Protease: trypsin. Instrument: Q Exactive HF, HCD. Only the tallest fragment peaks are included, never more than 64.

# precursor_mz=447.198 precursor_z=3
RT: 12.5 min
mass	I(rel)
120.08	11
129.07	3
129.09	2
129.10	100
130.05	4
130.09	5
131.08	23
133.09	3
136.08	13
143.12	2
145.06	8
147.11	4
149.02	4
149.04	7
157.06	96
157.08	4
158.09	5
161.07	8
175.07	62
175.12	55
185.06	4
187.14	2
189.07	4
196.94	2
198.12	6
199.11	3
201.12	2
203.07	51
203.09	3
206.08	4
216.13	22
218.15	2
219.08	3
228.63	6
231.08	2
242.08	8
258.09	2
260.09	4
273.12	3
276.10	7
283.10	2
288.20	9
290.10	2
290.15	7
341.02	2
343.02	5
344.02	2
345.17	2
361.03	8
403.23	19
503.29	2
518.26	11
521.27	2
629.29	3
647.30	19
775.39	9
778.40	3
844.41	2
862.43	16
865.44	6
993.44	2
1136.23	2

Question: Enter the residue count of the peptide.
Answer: A total of 12 residues.

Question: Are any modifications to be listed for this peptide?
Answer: No.

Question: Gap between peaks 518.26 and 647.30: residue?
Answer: The gap equals 129.04 and corresponds to glutamate (E), which has a residue mass of 129.04.

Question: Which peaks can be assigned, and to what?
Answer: y1 175.12 | y2 290.15 | y3 403.23 | y4 518.26 | y5 647.30 | y7 862.43 | b2 203.07 | y1-NH3 158.09 | y5-H2O 629.29 | y7-H2O 844.41 | b2-H2O 185.06 | a2 175.07 | internal DSG-H2O 242.08 | internal SGM-H2O 258.09 | internal DSG 260.09 | internal SGM 276.10

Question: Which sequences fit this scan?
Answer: SDSGMSKEDIDR
How sure: 99%

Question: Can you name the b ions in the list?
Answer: b2.

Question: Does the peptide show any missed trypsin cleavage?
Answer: 1 (after K7).

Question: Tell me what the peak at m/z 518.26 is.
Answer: Ion y4 is the peak at m/z 518.26: the last 4 residues (DIDR), charge 1+.

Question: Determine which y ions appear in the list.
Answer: y1, y2, y3, y4, y5 and y7.